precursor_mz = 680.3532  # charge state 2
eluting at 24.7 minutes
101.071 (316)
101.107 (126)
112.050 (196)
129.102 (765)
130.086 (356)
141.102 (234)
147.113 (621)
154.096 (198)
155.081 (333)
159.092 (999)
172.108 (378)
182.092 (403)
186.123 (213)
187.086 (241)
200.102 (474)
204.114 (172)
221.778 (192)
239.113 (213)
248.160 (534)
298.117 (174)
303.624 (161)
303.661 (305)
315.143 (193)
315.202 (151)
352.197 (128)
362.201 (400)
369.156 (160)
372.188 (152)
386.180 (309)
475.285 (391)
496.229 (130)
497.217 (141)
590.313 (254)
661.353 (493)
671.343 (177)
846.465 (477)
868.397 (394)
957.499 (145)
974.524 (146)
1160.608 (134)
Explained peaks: a1 = 101.071, imm(K) = 101.107, y1-H2O = 129.102, y1-NH3 = 130.086, y1 = 147.113, imm(W) = 159.092, a2 = 172.108, b2-H2O = 182.092, b2 = 200.102, y2 = 248.160, internal WQ = 315.143, y3 = 362.201, b3-NH3 = 369.156, internal K(cam)AD = 372.188, b3 = 386.180, y4 = 475.285, b4-H2O = 496.229, b4-NH3 = 497.217, y5 = 590.313, y6 = 661.353, parent-H2O++ = 671.343, y7 = 846.465, b7-NH3 = 868.397, y8-NH3 = 957.499, y8 = 974.524, y9 = 1160.608
Proposed sequence: QAWQK(cam)ADINTK [90%]
Chemical formula: C59H94N18O19 | Calculated monoisotopic mass: 1358.6943 Da | Backbone bonds with an ion: 9 of 10 | From protein: Large ribosomal subunit protein eL14 (RPL14, P50914) | Neutral mass: 1358.692 Da | Stretches of unproven order: Q1-A2

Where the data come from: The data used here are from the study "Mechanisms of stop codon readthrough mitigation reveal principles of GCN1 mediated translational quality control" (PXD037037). The study covers Caenorhabditis elegans and Homo sapiens. Protease for the digest: trypsin. Spectra were recorded on Q Exactive HF using HCD fragmentation.